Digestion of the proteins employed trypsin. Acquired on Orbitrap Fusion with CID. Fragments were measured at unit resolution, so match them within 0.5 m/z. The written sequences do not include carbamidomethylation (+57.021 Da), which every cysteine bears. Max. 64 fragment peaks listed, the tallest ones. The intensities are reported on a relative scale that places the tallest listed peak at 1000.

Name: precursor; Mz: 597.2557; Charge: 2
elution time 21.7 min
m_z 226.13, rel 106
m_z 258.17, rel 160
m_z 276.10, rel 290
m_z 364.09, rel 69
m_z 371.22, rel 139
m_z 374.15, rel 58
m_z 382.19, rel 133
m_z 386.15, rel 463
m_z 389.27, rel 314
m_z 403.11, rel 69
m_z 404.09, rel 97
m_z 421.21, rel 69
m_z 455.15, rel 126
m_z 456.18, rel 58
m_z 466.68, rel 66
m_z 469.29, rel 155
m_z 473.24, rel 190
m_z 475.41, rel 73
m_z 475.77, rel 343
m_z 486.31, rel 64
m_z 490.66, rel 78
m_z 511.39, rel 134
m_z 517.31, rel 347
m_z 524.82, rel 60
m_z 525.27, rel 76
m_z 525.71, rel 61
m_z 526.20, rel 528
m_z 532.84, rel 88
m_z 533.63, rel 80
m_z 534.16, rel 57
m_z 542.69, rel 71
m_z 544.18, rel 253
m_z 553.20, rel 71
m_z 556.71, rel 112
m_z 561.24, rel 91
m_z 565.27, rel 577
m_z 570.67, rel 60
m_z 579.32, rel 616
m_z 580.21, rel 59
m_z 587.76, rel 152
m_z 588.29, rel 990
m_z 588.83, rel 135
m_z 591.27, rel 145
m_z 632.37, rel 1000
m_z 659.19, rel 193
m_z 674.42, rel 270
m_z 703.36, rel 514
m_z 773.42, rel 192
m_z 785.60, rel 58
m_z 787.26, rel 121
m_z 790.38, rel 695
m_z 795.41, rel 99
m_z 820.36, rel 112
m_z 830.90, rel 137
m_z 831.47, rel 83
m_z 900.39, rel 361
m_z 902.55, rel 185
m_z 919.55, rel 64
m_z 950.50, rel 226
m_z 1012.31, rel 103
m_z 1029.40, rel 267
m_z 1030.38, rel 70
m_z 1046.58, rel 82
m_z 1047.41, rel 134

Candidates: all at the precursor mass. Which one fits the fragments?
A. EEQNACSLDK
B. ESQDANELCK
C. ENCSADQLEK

C
Matches among the b and y ions: 3 for A, 2 for B and 12 for C.

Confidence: 0.99
Annotated peaks: 226.13 b_2-H2O; 258.17 y_2-H2O; 276.10 y_2; 371.22 y_3-H2O; 386.15 b_3-H2O; 389.27 y_3; 404.09 b_3; 466.68 y_8-H2O++; 473.24 b_4-H2O; 475.77 y_8++; 517.31 y_4; 532.84 y_9++; 534.16 a_5; 544.18 b_5-H2O; 588.29 p-H2O++; 632.37 y_5; 659.19 b_6-H2O; 703.36 y_6; 773.42 y_7-NH3; 787.26 b_7-H2O; 790.38 y_7; 900.39 b_8-H2O; 950.50 y_8; 1029.40 b_9-H2O; 1047.41 b_9